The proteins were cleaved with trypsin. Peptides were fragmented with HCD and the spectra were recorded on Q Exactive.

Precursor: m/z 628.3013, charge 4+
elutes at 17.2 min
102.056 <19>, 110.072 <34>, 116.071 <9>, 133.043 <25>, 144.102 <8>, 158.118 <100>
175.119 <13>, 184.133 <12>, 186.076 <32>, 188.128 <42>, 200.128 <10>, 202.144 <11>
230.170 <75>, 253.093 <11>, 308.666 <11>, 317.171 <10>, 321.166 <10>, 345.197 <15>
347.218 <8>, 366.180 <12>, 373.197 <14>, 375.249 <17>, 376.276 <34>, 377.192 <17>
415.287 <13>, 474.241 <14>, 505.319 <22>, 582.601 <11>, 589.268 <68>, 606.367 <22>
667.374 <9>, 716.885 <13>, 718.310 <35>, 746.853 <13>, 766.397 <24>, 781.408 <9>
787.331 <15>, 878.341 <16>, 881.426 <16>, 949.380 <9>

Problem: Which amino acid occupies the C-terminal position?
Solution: The residue is lysine (K).

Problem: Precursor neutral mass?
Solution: Multiplying (m/z − 1.00728) by 4 gives a neutral mass of 2509.176 Da.

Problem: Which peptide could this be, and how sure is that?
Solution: {"[TMT6plex]-DEDEC[Carbamidomethyl]AEGK[TMT6plex]HDC[Carbamidomethyl]TEK[TMT6plex]": "99%"}

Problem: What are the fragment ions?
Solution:
- Imm-E, 102.056
- Imm-H, 110.072
- Imm-C(cam), 133.043
- intact tag, 230.170
- int. HD, 253.093
- b1, 345.197
- y1, 376.276
- int. GK[TMT6plex], 415.287
- b2, 474.241
- y2, 505.319
- b3, 589.268
- y3, 606.367
- int. GK[TMT6plex]HD, 667.374
- y8++, 716.885
- b4, 718.310
- b9++, 746.853
- y4, 766.397
- y9++, 781.408
- b5, 878.341
- y5, 881.426
- b6, 949.380

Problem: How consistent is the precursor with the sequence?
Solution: Using the theoretical m/z of 628.2990, one obtains an error of +3.6 ppm.

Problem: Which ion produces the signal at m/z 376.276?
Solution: The ion y1 gives the peak at m/z 376.276; it corresponds to the last residue (K), charge 1+.

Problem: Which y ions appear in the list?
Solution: y1, y2, y3, y4, y5, y8 and y9.

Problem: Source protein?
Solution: Fibrillin-1 (Fbn1, Q61554), residues 2249 to 2263.